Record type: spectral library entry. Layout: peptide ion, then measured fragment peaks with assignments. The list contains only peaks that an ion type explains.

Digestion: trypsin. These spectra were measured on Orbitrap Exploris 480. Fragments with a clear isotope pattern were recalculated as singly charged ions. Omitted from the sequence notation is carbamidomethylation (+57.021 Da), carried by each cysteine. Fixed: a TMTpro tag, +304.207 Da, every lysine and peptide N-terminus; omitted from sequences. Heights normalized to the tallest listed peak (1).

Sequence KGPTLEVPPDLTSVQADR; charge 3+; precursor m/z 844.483
175.12 : 0.13 [y1],
185.09 : 0.02 [int. PD-CO],
213.09 : 0.03 [int. PD],
238.12 : 0.02 [int. GPT-H2O],
256.13 : 0.02 [int. GPT],
305.21 : 0.03 [whole tag],
310.14 : 0.02 [int. PPD],
326.17 : 0.02 [int. EVP],
397.77 : 0.02 [b2++],
675.34 : 0.02 [y6],
737.51 : 0.07 [b1],
776.39 : 0.04 [y7],
889.47 : 0.24 [y8],
992.63 : 0.08 [b4],
1004.50 : 0.07 [y9],
1077.72 : 0.05 [a5],
1101.55 : 0.26 [y10],
1105.72 : 0.10 [b5],
1181.58 : 0.05 [y11-NH3],
1198.60 : 1.00 [y11],
1206.77 : 0.09 [a6],
1234.76 : 0.79 [b6],
1305.84 : 0.06 [a7],
1333.83 : 0.35 [b7],
1426.71 : 0.05 [y13],
2531.42 : 0.16 [p]
Posterior probability: 99%

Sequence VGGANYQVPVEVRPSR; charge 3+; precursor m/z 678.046
112.09 : 0.07 [imm. R-NH3],
136.08 : 0.77 [imm. Y],
175.12 : 0.17 [y1],
305.21 : 0.17 [whole tag],
326.17 : 0.04 [int. PVE],
359.20 : 0.21 [y3],
376.29 : 0.09 [a1],
404.28 : 0.21 [b1],
461.30 : 0.05 [b2],
498.28 : 0.06 [y4-NH3],
518.32 : 0.19 [b3],
519.80 : 0.06 [y9++],
561.37 : 0.04 [a4],
589.36 : 0.26 [b4],
614.37 : 0.31 [y5],
675.41 : 0.05 [a5],
703.40 : 1.00 [b5],
726.39 : 0.11 [y6-NH3],
866.47 : 0.35 [b6],
922.51 : 0.35 [y8-NH3],
939.53 : 0.51 [y8],
994.52 : 0.28 [b7],
1038.60 : 0.12 [y9]
Posterior probability: 99%

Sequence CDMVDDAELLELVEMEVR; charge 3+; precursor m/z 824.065
175.12 : 0.11 [y1],
243.13 : 0.27 [int. EL],
274.19 : 0.11 [y2],
302.10 : 0.10 [int. DDA],
534.27 : 0.26 [y4],
580.27 : 0.51 [b2],
663.31 : 0.10 [y5],
711.31 : 1.00 [b3],
762.38 : 0.35 [y6],
810.38 : 0.26 [b4],
875.47 : 0.38 [y7],
1004.51 : 0.55 [y8],
1111.47 : 0.21 [b7],
1117.59 : 0.42 [y9],
1240.51 : 0.49 [b8]
Posterior probability: 99%